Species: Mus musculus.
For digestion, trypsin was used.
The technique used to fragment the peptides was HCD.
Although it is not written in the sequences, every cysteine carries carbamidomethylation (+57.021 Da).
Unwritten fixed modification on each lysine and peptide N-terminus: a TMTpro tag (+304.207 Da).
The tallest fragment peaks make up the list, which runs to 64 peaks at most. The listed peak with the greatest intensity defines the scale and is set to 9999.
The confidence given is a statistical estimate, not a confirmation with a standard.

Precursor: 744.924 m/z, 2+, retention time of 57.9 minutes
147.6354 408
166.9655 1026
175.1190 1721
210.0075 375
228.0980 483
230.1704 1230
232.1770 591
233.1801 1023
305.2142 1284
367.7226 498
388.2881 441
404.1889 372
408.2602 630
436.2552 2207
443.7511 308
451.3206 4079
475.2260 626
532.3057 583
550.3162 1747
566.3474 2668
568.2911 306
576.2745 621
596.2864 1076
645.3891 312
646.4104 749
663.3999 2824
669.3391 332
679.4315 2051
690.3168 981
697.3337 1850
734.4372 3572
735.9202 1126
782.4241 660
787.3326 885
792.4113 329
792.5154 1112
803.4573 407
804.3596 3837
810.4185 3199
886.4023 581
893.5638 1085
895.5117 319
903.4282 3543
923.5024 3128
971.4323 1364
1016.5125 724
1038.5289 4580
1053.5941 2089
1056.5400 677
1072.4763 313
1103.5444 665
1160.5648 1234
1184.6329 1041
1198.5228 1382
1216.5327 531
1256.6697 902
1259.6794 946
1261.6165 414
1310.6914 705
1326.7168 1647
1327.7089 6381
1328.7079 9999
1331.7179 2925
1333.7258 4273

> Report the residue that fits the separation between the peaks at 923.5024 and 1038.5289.
A difference of 115.0265 is observed; it matches aspartate (D), residue mass 115.0269.

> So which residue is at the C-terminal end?
Lysine, symbol K.

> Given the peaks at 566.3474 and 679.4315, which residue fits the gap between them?
The difference is 113.0841, which corresponds to leucine or isoleucine (L/I), residue mass 113.0841.

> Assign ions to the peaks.
y1 451.32, y2 566.35, y3 679.43, y4 792.52, y5 893.56, y6 1053.59, b1 436.26, b2 596.29, b3 697.33, b4 810.42, b5 923.50, b6 1038.53, b4-H2O 792.41, a1 408.26, a2 568.29, a3 669.34, a4 782.42, a5 895.51, p-H2O++ 735.92, whole tag 305.21

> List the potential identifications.
1) MCTLIDK - 99%

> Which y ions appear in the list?
y1, y2, y3, y4, y5 and y6.